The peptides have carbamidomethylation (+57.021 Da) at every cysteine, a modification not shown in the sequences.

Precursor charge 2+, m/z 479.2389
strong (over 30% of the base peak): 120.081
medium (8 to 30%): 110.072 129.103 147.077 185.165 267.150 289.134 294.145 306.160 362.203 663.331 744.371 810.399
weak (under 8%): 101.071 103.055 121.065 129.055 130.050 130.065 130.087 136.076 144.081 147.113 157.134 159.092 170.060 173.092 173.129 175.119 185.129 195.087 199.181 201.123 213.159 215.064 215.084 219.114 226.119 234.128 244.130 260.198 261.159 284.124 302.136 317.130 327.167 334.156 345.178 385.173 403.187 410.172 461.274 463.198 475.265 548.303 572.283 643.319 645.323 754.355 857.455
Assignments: 147.113: y1 +K, 261.159: y2 +N, 362.203: y3 +T, 461.274: y4 +V, 548.303: y5 +S, 663.331: y6 +D, 810.399: y7 +F, 410.172: b3 +FFD, 129.103: y1-H2O, 130.087: y1-NH3, 244.130: y2-NH3, 345.178: y3-NH3, 645.323: y6-H2O, 267.150: a2, 173.129: internal VT-CO, 201.123: internal VT, 284.124: internal DSV-H2O, 302.136: internal DSV, 120.081: F immonium
Top hit: FFDSVTNK [near certain]
Modified residues: none | Molecular formula: C44H64N10O14 | Precursor error: +3.0 ppm | Share of listed intensity explained: 55% | Backbone bonds with an ion: 7 of 7

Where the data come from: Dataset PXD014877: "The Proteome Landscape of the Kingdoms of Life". Recorded for this sample: organism: Gallus gallus; fraction: high-pH fraction 7. Protein digestion was performed with trypsin. The spectra come from Q Exactive, and fragmentation was by HCD.